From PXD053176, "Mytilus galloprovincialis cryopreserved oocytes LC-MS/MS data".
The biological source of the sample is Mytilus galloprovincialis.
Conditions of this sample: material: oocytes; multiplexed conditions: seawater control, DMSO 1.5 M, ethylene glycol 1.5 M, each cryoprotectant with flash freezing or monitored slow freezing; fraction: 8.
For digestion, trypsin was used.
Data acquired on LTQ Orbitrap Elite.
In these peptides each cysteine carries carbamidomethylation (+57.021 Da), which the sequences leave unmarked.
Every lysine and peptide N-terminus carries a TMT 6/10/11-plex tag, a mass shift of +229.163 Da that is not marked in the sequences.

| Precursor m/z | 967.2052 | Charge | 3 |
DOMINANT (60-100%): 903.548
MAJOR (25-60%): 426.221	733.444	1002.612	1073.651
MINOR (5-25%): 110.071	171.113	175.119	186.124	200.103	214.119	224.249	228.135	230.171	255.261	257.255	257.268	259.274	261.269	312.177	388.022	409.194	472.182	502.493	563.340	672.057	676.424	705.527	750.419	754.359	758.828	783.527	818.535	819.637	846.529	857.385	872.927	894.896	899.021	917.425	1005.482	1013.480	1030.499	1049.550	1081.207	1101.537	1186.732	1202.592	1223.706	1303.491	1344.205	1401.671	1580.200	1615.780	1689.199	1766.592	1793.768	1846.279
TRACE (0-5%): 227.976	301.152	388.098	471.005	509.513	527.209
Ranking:
#1 IGYLGLGVALVGGVAQTALYNVDGGHR [firm]
Chemical formula: C128[13C]4H212N35[15N]O37; Calculated monoisotopic mass: 2898.5919 Da; Source protein: Prohibitin (MGAL_10B041228, A0A8B6G5S6); Residues: 7-33
Assignments: 110.071: imm(H), 171.113: int LG, 175.119: y1, 186.124: int NV-CO, 200.103: int AQ, 214.119: int NV, 228.135: int GLG, 230.171: intact tag, 301.152: int AQT, 312.177: y2, 409.194: y4-NH3, 426.221: y4, 563.340: b3, 676.424: b4, 733.444: b5, 754.359: y7, 818.535: a6, 846.529: b6, 903.548: b7, 917.425: y8, 1002.612: b8, 1013.480: y9-NH3, 1030.499: y9, 1073.651: b9, 1101.537: y10, 1186.732: b10, 1202.592: y11, 1401.671: y13